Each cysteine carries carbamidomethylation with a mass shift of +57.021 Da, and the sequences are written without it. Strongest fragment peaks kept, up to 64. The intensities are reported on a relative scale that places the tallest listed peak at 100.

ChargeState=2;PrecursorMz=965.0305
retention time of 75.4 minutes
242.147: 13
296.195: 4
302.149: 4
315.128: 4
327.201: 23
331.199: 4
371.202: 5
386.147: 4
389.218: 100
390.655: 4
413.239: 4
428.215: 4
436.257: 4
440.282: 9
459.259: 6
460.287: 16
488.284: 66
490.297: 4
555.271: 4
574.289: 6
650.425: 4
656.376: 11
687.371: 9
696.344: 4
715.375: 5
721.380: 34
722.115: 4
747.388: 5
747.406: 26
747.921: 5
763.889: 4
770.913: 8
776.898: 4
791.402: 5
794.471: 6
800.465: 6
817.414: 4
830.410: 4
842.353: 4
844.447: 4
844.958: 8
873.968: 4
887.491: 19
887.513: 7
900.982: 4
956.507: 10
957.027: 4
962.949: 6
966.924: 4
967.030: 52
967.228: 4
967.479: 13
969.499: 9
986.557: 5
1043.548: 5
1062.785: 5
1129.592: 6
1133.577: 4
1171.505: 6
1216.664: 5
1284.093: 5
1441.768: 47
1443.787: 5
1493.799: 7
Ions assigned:
459.259	y4
574.289	y5
687.371	y6
800.465	y7
887.491	y8
986.557	y9
1441.768	y13
721.380	y13(2+)
770.913	y14(2+)
844.447	y15(2+)
242.147	b2
389.218	b3
488.284	b4
1129.592	b10
371.202	b3-H2O
460.287	a4
956.507	parent-NH3(2+)
555.271	internal-PETQV
Peptide: LQFVPETQVSLLDNGLR
Estimated confidence: confident, 99%
Other possibilities: none
Mods: none
Formula: C86H141N23O27
Calculated mass: 1928.0367 Da
Matched intensity: 53%
Bond coverage: 9 of 16
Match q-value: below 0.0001
Protein match: Cytochrome b-c1 complex subunit 1, mitochondrial (UQCRC1, P31930)
Position in protein: 42-58
Organism: Homo sapiens
Specificity: one end was not made by the enzyme

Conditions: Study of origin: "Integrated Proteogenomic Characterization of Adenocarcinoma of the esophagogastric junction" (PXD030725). Sample from Homo sapiens. Experimental condition: material: esophagogastric junction tissue. Cleaved with trypsin. Note that the instrument was autoflex.